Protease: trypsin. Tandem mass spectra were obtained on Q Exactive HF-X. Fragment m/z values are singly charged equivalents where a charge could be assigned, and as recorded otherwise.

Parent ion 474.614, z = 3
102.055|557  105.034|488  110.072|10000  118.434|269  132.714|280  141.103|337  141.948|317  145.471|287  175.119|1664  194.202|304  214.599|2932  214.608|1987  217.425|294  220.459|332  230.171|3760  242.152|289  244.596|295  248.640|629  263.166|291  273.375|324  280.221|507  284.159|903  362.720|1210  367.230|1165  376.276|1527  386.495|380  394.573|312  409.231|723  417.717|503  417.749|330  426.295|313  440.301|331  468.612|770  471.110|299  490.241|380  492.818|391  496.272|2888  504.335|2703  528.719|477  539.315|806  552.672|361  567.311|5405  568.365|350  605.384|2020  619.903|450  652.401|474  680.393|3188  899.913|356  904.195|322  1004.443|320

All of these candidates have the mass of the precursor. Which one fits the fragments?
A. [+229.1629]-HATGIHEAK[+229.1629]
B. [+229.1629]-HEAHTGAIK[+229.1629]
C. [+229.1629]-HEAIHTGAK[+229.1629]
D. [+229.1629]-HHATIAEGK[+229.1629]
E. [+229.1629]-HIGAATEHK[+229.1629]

Option C.

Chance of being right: 99%
Fragment assignments: immonium H = 110.072 | b3 = 567.311 | cleaved tag = 230.171 | b4 = 680.393 | b2 = 496.272 | y3 = 504.335 | y4 = 605.384 | y1 = 376.276 | y5-18(2+) = 362.720 | b1 = 367.230 | b3(2+) = 284.159 | a3 = 539.315 | precursor-18(3+) = 468.612 | b5(2+) = 409.231 | b2(2+) = 248.640 | immonium E = 102.055 | a4 = 652.401